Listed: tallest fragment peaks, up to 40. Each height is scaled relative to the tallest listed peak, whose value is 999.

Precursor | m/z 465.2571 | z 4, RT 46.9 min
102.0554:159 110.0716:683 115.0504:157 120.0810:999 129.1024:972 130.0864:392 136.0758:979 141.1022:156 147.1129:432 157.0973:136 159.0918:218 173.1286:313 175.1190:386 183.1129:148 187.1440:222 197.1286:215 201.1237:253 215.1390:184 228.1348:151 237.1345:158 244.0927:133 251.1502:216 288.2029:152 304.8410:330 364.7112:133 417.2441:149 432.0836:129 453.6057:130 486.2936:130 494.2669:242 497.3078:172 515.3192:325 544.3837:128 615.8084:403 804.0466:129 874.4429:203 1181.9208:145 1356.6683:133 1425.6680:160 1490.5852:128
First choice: KAITTLGGELENIHSFK
How sure: 0.90
Molecular formula: C83H136N22O26
Calculated mass: 1856.9996 Da
Mass error: -0.2 ppm
Bonds covered: 5 of 16
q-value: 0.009
Protein: Ribosomal RNA small subunit methyltransferase G (rsmG, P25813)
Peak identities: 147.1129 is y1; 874.4429 is y7; 494.2669 is y8++; 615.8084 is y11++; 515.3192 is b5; 129.1024 is y1-H2O; 130.0864 is y1-NH3; 183.1129 is b2-NH3; 497.3078 is b5-H2O; 228.1348 is internal LGG; 244.0927 is internal GGE; 102.0554 is E immonium; 110.0716 is H immonium; 120.0810 is F immonium

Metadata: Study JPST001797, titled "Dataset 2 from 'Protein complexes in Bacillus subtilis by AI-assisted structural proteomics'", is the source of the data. Organism of origin: Bacillus subtilis subsp. subtilis str. 168. Conditions of this sample: strain: 168; material: cell debris (insoluble fraction); treatment: in-cell crosslinking with DSSO; fraction: SCX 14. The peptides result from digestion with trypsin. The instrument was Q Exactive HF.